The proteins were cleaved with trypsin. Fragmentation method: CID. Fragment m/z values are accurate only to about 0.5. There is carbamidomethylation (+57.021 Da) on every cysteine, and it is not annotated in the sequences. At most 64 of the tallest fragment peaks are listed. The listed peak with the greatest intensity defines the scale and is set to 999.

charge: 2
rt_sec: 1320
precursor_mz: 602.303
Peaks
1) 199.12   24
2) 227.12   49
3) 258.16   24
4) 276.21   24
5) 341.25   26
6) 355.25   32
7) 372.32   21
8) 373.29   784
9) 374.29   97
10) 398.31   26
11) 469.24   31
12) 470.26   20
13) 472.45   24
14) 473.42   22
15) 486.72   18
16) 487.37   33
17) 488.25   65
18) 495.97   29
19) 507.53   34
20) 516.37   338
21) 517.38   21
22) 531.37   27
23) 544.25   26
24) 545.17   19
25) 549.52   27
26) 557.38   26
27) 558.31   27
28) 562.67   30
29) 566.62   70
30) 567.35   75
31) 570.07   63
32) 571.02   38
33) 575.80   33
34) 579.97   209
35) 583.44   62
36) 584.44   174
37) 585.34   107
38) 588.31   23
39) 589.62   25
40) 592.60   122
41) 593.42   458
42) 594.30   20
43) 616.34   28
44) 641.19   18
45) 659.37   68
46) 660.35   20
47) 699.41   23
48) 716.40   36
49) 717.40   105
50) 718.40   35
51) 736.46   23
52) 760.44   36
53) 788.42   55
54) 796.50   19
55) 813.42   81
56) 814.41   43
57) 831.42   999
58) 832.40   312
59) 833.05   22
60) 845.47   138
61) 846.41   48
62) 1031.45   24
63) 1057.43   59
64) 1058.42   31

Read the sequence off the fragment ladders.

The precursor is at m/z 602.303, its charge is 2+, and its neutral mass is 1202.591 Da.

y series, read from the C-terminus, beginning at water plus a proton (19.018):
y2 276.21: +257.19 = tentatively A + W, or C(+57.02) + P, or E + K/Q, or R + T, order unknown
y3 373.29: +97.08 = P
y4 488.25: +114.96 = D
y5 616.34: +128.09 = K/Q
y6 717.40: +101.06 = T
y7 788.42: +71.02 = A
y8 845.47: +57.05 = G
y9 1031.45: +185.98 = W
Gap between the last y ion and the whole peptide (MH+): 172.15 = tentatively A + T, or D + G, order unknown

Series: b; read from: N-terminus; start: a proton (1.007):
b 487.37: +486.36 = an open gap
b 588.31: +100.94 = T
b 716.40: +128.09 = K/Q
b 831.42: +115.02 = D
b 1057.43: +226.01 = tentatively E + P, or L/I + L/I, order unknown
Subtracting water and the last b ion from MH+: 128.16 = K/Q

From b 1057.43, y 276.21 and the neutral mass: 129.03 = E

Partial sequence: {172.15}WGAT(K/Q)DPE(K/Q).

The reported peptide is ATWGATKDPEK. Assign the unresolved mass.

AT weighs 172.085, for the gap of 172.15.
The whole peptide comes to 1202.593 Da, against 1202.591 measured.

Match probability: 99%
Annotated peaks: 276.21 -> y2, 373.29 -> y3, 488.25 -> y4, 616.34 -> y5, 717.40 -> y6, 788.42 -> y7, 845.47 -> y8, 1031.45 -> y9, 516.37 -> y9++, 487.37 -> b5, 588.31 -> b6, 716.40 -> b7, 831.42 -> b8, 1057.43 -> b10, 258.16 -> y2-H2O, 355.25 -> y3-H2O, 341.25 -> b3-H2O, 398.31 -> b4-H2O, 469.24 -> b5-H2O, 813.42 -> b8-H2O, 593.42 -> prec-H2O++, 374.29 -> y3 isotope, 718.40 -> y6 isotope, 832.40 -> b8 isotope, 846.41 -> y8 isotope, 1058.42 -> b10 isotope